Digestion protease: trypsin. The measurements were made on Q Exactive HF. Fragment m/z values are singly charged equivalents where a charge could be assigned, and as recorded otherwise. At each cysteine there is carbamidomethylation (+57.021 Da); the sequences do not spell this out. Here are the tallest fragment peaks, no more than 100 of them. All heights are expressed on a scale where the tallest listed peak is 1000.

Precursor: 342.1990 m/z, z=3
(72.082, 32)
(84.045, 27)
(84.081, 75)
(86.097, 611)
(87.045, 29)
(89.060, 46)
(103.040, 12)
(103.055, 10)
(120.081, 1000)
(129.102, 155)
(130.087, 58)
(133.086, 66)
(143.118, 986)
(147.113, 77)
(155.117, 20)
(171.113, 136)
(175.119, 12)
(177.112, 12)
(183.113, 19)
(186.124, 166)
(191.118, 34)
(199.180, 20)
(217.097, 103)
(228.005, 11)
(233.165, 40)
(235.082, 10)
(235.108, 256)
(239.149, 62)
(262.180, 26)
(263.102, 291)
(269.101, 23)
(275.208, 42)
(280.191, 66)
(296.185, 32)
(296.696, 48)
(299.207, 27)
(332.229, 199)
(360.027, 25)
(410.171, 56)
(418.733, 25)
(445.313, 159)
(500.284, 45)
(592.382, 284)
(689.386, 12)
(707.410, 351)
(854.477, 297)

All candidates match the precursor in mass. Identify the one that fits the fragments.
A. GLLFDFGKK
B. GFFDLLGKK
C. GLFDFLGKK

Answer: C (GLFDFLGKK). In terms of matched b and y ions, the counts are 5 for A, 4 for B and 9 for C.

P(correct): 0.99
Peak annotations: {"84.081": "imm K-NH3", "86.097": "imm L/I", "120.081": "imm F", "129.102": "y1-H2O", "130.087": "y1-NH3", "143.118": "a2", "147.113": "y1", "171.113": "b2", "186.124": "internal GK", "235.108": "internal FD-CO", "263.102": "internal FD", "275.208": "y2", "296.696": "y5^2", "299.207": "internal LGK", "332.229": "y3", "410.171": "internal FDF", "418.733": "y7-H2O^2", "445.313": "y4", "592.382": "y5", "707.410": "y6", "854.477": "y7"}